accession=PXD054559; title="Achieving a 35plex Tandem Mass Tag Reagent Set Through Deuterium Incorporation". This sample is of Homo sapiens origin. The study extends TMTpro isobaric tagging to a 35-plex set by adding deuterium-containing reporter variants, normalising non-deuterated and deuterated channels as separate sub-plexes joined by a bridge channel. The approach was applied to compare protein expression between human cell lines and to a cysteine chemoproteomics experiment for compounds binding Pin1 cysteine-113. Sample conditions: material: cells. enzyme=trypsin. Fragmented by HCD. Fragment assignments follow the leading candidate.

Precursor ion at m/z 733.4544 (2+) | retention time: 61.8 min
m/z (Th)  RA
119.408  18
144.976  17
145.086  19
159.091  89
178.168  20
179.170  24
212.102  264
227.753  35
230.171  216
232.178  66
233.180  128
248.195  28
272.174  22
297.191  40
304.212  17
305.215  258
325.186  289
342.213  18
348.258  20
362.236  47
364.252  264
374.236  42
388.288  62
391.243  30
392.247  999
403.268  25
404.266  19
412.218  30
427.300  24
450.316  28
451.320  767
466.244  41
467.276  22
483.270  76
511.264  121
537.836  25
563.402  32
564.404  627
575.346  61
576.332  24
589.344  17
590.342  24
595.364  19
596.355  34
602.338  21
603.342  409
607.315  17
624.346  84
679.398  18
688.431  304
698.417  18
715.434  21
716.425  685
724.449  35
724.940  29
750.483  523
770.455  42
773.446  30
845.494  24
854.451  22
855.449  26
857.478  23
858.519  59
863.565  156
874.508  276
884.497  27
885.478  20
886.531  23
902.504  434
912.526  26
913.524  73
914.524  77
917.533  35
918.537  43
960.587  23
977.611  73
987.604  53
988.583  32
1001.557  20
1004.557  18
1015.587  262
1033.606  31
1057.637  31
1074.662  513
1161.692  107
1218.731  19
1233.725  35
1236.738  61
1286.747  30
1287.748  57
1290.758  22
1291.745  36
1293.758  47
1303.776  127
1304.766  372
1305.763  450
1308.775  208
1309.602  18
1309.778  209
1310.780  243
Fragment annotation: 451.32 y1, 564.40 y2, 750.48 y3, 863.57 y4, 977.61 y5, 1074.66 y6, 537.84 y6++, 392.25 b1, 603.34 b3, 716.43 b4, 902.50 b5, 1015.59 b6, 960.59 y5-NH3, 1057.64 y6-NH3, 698.42 b4-H2O, 884.50 b5-H2O, 885.48 b5-NH3, 364.25 a1, 575.35 a3, 688.43 a4, 874.51 a5, 724.45 p-H2O++, 724.94 p-NH3++, 212.10 int PN, 325.19 int PNL, 511.26 int PNLW, 624.35 int PNLWL, 159.09 imm W, 305.22 tag ion
Top candidate: (+304.21)-SPNLWLK(+304.21) 99%
Modified residues: a TMTpro tag on the N-terminus and a TMTpro tag on K7; Theoretical neutral mass: 1464.8950 Da; Precursor mass error: -0.5 ppm; Explained intensity: 65%; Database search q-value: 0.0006; Taxon: Homo sapiens